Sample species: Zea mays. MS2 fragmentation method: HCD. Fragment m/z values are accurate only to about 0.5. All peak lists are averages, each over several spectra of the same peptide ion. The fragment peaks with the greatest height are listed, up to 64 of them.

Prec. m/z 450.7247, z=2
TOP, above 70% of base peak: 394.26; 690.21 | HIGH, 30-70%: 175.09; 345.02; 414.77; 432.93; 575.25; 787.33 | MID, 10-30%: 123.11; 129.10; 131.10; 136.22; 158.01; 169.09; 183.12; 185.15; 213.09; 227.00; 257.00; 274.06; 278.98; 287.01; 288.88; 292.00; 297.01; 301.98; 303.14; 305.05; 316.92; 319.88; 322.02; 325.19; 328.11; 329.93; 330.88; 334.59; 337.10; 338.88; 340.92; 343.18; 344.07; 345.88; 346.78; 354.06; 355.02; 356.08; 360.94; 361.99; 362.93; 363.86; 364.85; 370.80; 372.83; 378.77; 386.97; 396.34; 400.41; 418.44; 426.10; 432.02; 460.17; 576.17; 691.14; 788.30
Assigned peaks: 158.01 [y1-17] | 175.09 [y1] | 183.12 [a2] | 274.06 [y2] | 328.11 [y3-17] | 394.26 [y7^2+] | 460.17 [y4] | 575.25 [y5] | 576.17 [y5 13C] | 690.21 [y6] | 691.14 [y6 13C] | 787.33 [y7] | 788.30 [y7 13C]
Match: LPDDDAVR (confident)
Intensity explained: 36%
Bond coverage: 6 of 7
Residues whose order the peaks leave open: D5-A6